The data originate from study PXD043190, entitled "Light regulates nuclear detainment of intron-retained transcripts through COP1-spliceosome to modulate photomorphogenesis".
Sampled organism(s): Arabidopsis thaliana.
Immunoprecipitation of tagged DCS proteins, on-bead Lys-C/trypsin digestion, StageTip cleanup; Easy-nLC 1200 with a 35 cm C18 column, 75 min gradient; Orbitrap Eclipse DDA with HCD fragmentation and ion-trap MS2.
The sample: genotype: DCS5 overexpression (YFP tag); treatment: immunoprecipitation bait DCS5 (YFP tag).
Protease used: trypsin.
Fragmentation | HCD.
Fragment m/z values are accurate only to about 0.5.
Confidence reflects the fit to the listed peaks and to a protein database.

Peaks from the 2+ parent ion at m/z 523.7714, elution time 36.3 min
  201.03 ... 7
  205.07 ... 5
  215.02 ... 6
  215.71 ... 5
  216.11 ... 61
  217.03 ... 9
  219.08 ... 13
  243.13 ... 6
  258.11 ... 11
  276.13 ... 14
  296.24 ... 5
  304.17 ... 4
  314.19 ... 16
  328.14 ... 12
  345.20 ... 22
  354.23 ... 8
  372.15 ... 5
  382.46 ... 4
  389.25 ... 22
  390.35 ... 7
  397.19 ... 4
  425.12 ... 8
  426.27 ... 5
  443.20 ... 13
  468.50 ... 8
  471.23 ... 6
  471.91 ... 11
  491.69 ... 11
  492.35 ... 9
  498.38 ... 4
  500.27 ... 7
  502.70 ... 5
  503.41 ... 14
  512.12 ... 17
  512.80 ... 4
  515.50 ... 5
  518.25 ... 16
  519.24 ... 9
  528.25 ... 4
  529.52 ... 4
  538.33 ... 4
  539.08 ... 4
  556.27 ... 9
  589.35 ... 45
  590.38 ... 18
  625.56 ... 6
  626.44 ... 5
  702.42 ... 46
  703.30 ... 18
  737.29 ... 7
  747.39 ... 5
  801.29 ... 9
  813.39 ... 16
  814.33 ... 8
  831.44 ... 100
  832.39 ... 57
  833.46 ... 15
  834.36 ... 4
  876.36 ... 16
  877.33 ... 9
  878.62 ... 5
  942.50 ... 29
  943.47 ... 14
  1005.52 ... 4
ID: SQELAELEK
Match confidence: 99%
Other possibilities: none close
Share of listed intensity explained: 58% | Backbone bonds with an ion: 6 of 8 | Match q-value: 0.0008 | Precursor neutral mass: 1045.528 Da
Peak assignments:
- y2, 276.13
- y3, 389.25
- y4, 518.25
- y5, 589.35
- y6, 702.42
- y7, 831.44
- b2, 216.11
- b3, 345.20
- y2-H2O, 258.11
- y3-NH3, 372.15
- y4-H2O, 500.27
- y8-NH3, 942.50
- b3-NH3, 328.14
- y3 M+1, 390.35
- y5 M+1, 590.38
- y6 M+1, 703.30
- y7 M+1, 832.39
- y8-NH3 M+1, 943.47